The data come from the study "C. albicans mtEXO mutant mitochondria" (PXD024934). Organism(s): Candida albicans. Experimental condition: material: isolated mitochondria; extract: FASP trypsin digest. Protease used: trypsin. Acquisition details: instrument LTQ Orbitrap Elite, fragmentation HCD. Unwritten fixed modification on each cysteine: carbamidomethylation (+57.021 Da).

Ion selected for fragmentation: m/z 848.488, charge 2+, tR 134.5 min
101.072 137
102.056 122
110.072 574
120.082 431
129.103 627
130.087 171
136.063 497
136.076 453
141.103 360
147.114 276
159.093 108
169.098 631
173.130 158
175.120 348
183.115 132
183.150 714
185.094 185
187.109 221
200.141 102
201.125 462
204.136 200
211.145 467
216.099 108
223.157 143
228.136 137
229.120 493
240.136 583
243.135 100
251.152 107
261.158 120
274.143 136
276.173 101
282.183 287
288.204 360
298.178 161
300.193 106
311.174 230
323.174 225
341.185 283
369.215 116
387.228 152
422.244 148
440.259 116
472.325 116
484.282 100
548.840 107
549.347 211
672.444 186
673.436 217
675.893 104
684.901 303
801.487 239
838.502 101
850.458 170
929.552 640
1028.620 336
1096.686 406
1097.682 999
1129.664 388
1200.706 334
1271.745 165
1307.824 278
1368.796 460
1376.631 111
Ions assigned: y1 (175.120), y2 (288.204), y4 (472.325), y6 (672.444), y7 (801.487), y8 (929.552), y9 (1028.620), y10 (1129.664), y11 (1200.706), y12 (1271.745), y13 (1368.796), y13(2+) (684.901), b2 (229.120), y13-H2O(2+) (675.893), a2 (201.125), a3 (300.193), int PAA (240.136), int PAAT (341.185), imm(Q) (101.072), imm(E) (102.056)
Best hit: IDVPAATVQETVAILR (firm, 99%)
Modifications: none; Chemical formula: C75H130N20O24; Calculated mass: 1694.9567 Da; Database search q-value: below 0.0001; Protein match: Chaperone ATPase (HSP104, A0A1D8PTP9); Stretches of unproven order: I1-D2, T11-V12, A13-I14